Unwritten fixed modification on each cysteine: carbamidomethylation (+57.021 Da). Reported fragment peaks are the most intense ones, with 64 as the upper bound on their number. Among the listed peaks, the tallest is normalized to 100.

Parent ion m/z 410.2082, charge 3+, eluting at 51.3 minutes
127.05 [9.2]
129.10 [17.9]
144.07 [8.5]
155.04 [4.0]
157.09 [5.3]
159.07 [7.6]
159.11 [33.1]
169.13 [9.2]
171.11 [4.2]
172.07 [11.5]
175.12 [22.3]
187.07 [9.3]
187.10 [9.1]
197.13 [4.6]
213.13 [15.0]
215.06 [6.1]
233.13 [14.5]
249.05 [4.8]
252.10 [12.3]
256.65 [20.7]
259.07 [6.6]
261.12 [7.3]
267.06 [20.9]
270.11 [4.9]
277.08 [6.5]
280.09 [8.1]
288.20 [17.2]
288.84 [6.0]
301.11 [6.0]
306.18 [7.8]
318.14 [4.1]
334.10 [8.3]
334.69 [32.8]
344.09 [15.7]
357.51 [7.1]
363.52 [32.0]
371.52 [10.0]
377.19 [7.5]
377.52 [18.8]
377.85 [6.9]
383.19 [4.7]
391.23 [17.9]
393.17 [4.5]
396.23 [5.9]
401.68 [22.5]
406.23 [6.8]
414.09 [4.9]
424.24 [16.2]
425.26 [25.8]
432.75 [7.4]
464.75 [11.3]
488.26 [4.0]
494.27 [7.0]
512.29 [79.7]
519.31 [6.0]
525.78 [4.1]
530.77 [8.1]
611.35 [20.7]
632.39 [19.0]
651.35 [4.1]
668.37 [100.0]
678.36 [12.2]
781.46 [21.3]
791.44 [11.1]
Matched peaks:
- 175.12: y1 +R
- 288.20: y2 +L
- 425.26: y3 +H
- 213.13: y3^2
- 512.29: y4 +S
- 256.65: y4^2
- 611.35: y5 +V
- 306.18: y5^2
- 668.37: y6 +G
- 334.69: y6^2
- 781.46: y7 +L
- 391.23: y7^2
- 464.75: y8^2 +M[+15.9949]
- 172.07: b2 +NG
- 301.11: b3 +E
- 494.27: y4-H2O
- 651.35: y6-NH3
- 432.75: y8-CH4SO^2
- 155.04: b2-NH3
- 144.07: a2
- 129.10: int GV-CO
- 157.09: int GV
- 159.07: int GE-CO
- 159.11: int VS-CO
- 171.11: int LG
- 187.07: int GE
- 187.10: int VS
- 233.13: int M[+15.9949]L-CO
- 259.07: int EM[+15.9949]-H2O
- 261.12: int M[+15.9949]L
- 277.08: int EM[+15.9949]
- 318.14: int M[+15.9949]LG
- 334.10: int GEM[+15.9949]
Candidate: NGEM[+15.9949]LGVSHLR (prob. 99%)
Modifications: oxidation on M4; Calculated monoisotopic mass: 1227.6030 Da; Precursor error: -0.2 ppm; Share of listed intensity explained: 65%; Order not shown by the fragments: N1-G2

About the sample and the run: Sample details: organism: Nicotiana benthamiana. Digestion of the proteins employed trypsin. Acquisition details: instrument Orbitrap Exploris 480, fragmentation HCD.